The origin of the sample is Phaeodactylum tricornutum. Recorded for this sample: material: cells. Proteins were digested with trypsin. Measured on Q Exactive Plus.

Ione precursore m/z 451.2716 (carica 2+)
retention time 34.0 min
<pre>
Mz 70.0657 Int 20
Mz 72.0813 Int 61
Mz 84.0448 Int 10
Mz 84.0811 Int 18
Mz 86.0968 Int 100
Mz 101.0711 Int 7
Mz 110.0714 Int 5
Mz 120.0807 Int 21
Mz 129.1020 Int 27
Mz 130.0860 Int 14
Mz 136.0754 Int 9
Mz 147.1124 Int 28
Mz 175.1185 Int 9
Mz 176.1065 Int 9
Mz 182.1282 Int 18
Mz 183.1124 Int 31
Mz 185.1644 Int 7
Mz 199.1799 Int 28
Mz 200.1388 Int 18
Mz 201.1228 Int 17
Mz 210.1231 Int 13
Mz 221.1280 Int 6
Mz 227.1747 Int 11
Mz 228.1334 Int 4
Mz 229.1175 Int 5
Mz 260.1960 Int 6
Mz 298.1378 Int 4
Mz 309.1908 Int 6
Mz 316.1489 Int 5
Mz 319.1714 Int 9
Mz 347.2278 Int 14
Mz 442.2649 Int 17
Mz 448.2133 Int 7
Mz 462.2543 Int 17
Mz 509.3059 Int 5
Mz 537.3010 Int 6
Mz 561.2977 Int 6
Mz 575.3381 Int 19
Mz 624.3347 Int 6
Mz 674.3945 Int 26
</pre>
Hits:
* QVVLDSLK - 99%
Mass error: +0.7 ppm
Share of listed intensity explained: 70%
Bonds covered: 6 of 7
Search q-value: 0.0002
Observed mass: 900.529 Da
Order not fixed by the main ion series: Q1-V2
Peaks accounted for:
72.0813  imm(V)
84.0448  imm(Q-NH3)
84.0811  imm(K-NH3)
86.0968  imm(L/I)
101.0711  a1+
129.1020  y1-H2O+
130.0860  y1-NH3+
147.1124  y1+
183.1124  int. SL-H2O
200.1388  a2+
201.1228  int. SL
210.1231  b2-H2O+
228.1334  b2+
229.1175  int. LD
260.1960  y2+
298.1378  int. LDS-H2O
309.1908  b3-H2O+
316.1489  int. LDS
347.2278  y3+
442.2649  precursor-H2O++
462.2543  y4+
537.3010  b5-H2O+
575.3381  y5+
624.3347  b6-H2O+